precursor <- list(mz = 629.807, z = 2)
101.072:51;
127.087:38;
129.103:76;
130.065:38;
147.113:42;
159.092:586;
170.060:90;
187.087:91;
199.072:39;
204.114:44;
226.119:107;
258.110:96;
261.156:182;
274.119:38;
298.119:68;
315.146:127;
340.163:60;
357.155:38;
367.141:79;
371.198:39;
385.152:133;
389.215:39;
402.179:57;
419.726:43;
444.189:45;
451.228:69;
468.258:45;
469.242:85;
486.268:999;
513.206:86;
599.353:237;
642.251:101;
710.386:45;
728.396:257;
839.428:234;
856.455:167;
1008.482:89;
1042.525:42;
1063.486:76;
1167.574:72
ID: ESWQELPQNK
Estimated confidence: 0.99
Mods: none; Theoretical neutral mass: 1257.5990 Da; Share of listed intensity explained: 83%; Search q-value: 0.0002; Observed mass: 1257.599 Da; Order not shown by the fragments: E1-S2
Interpreted peaks: y4 at 486.268, W immonium at 159.092, y6 at 728.396, y5 at 599.353, y7-NH3 at 839.428, y2 at 261.156, y7 at 856.455, b3-H2O at 385.152, internal-WQ at 315.146, internal-PQ at 226.119, b5-H2O at 642.251, internal-QE at 258.110, b4-H2O at 513.206, y4-NH3 at 469.242, y1-H2O at 129.103, internal-PQN at 340.163, internal-SWQ at 402.179, Q immonium at 101.072, internal-WQE at 444.189, y4-H2O at 468.258, y6-H2O at 710.386, y7-H2O 2+ at 419.726, y8 at 1042.525, y1 at 147.113, b2-H2O at 199.072, y3 at 389.215, internal-SW at 274.119

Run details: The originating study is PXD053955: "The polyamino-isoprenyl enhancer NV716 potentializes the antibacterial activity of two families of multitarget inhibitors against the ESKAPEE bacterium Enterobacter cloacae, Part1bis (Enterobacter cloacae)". The sample was prepared from Enterobacter cloacae. Digested with trypsin. Measured on Q Exactive Plus. Where isotope peaks gave a fragment's charge, it was converted to its singly charged m/z.